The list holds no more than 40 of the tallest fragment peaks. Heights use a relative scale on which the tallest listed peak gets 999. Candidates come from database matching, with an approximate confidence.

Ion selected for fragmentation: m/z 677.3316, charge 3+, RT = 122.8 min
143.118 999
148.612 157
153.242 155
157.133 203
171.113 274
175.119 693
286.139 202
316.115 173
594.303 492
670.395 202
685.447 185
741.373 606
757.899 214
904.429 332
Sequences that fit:
1. GIDIDAAVEEIYFGQFSR, probability 90%
Monoisotopic mass: 2028.9793 Da
Matched intensity: 74%
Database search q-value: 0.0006
Precursor neutral mass: 2028.973 Da
Marked peaks: y1 (175.119), y5 (594.303), y6 (741.373), y7 (904.429), b2 (171.113), b3 (286.139), a2 (143.118)

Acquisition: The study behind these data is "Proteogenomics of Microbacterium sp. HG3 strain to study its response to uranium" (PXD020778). Source species: Microbacterium sp. Enzyme: trypsin. Spectra from Q Exactive HF.